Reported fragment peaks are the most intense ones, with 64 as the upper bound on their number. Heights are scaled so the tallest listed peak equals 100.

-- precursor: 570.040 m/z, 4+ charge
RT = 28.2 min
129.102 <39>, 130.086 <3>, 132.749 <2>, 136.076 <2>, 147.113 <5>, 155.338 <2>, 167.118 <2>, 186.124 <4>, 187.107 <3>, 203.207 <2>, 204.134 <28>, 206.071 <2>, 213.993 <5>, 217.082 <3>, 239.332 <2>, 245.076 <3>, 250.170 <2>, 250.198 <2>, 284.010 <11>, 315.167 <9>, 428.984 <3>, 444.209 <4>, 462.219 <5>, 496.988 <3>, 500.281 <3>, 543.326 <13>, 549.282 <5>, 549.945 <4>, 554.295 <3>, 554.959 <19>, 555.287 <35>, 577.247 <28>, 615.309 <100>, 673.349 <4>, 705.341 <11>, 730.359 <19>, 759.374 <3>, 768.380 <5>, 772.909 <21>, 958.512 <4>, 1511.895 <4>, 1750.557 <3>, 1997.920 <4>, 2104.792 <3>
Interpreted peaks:
129.102 y1-H2O
130.086 y1-NH3
136.076 imm(Y)
147.113 y1
186.124 y2-H2O
187.107 y2-NH3
204.134 y2
217.082 internal-DE-CO
245.076 internal-DE
315.167 y3-H2O
444.209 y4-H2O
462.219 y4
500.281 b4
554.295 b9-H2O^2
554.959 y14^3
577.247 y5
615.309 b5
673.349 b11^2
705.341 y6
Possible sequences:
1) ITERDKRPEGYNLKDEEGK	very high
Modifications: none; Molecular formula: C96H157N29O35; Calculated monoisotopic mass: 2276.1397 Da; Share of listed intensity explained: 63%; Bond coverage: 8 of 18; Protein match: Serine/threonine-protein phosphatase 2A 55 kDa regulatory subunit B gamma isoform (PPP2R2C, Q9Y2T4); Stretches of unproven order: I1-R4, K6-Y11, N12-L13

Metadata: Species of origin: Homo sapiens. Digestion was done with trypsin. Which fragmentation method? HCD.